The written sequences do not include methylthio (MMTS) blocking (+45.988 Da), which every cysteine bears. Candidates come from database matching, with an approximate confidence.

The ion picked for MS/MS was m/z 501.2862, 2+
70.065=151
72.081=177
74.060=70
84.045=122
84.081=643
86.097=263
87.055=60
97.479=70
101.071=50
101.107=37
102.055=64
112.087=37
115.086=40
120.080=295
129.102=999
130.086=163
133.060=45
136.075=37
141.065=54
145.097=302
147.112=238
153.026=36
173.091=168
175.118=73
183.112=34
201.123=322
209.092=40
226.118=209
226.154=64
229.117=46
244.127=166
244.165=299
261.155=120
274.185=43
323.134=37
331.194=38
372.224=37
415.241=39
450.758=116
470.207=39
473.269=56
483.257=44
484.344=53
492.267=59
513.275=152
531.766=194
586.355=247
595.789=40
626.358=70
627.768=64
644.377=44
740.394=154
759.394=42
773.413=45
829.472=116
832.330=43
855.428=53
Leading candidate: TADKLTQPK
Estimated confidence: 99%
Modifications: none; Elemental formula: C43H76N12O15; Calculated mass: 1000.5553 Da; Error: +2.5 ppm; Intensity explained: 59%; Cleavages seen: 7 of 8; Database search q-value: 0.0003; From protein: Cytoplasmic tRNA 2-thiolation protein 2 (NCS2, P53923); Measured neutral mass: 1000.558 Da; Residues the ladder does not order: D3-K4
Assigned peaks: 70.065 = Imm-P; 74.060 = a1+; 84.045 = Imm-Q-NH3; 84.081 = Imm-K-NH3; 86.097 = Imm-L/I; 101.071 = Imm-Q; 101.107 = Imm-K; 129.102 = y1-H2O+; 130.086 = y1-NH3+; 145.097 = a2+; 147.112 = y1+; 173.091 = b2+; 226.154 = y2-H2O+; 244.165 = y2+; 372.224 = y3+; 415.241 = y7++; 450.758 = y8++; 473.269 = y4+; 586.355 = y5+; 740.394 = b7-H2O+; 829.472 = y7+

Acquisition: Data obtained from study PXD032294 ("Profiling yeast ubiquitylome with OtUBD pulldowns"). The sample originates from Saccharomyces cerevisiae. Sample conditions: material: whole cell lysate, affinity pulldown eluate; medium: YPD; time: mid-exponential phase. The proteins had been digested by trypsin. Source instrument: Q Exactive.